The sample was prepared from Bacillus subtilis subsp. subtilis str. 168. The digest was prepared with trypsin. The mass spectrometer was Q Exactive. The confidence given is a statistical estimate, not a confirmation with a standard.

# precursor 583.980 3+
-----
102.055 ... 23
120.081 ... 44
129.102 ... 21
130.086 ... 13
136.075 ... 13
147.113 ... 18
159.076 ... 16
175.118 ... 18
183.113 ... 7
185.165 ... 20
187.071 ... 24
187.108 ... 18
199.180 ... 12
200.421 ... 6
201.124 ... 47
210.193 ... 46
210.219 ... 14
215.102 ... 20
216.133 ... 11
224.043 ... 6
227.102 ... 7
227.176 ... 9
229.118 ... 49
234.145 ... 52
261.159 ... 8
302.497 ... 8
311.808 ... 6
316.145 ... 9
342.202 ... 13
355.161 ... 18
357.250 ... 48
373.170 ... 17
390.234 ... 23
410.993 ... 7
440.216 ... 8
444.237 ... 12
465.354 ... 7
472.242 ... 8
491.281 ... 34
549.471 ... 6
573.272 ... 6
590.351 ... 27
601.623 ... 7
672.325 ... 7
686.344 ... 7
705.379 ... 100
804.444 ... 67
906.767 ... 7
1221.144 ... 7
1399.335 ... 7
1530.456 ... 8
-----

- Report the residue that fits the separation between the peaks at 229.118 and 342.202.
  Here the gap is 113.084, a match for leucine or isoleucine (L/I) with its residue mass of 113.084.

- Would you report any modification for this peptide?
  None.

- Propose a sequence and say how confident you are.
  - VEIFSAGEIVDVTGVSK (firm)

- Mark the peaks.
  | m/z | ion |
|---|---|
| 102.055 | Imm-E |
| 120.081 | Imm-F |
| 129.102 | y1-H2O |
| 130.086 | y1-NH3 |
| 147.113 | y1 |
| 159.076 | int(SA) |
| 187.071 | int(GE) |
| 187.108 | y4-NH3++ |
| 201.124 | a2 |
| 215.102 | int(VD) |
| 216.133 | y2-H2O |
| 229.118 | b2 |
| 234.145 | y2 |
| 261.159 | int(IF) |
| 342.202 | b3 |
| 373.170 | int(DVTG) |
| 390.234 | y4 |
| 491.281 | y5 |
| 590.351 | y6 |
| 686.344 | b7-H2O |
| 705.379 | y7 |
| 804.444 | y8 |

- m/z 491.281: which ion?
  The peak at m/z 491.281 is y5: the last 5 residues (TGVSK), charge 1+.

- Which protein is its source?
  Large ribosomal subunit protein uL3 (rplC, P42920), residues 99 to 115.

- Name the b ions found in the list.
  b2 and b3.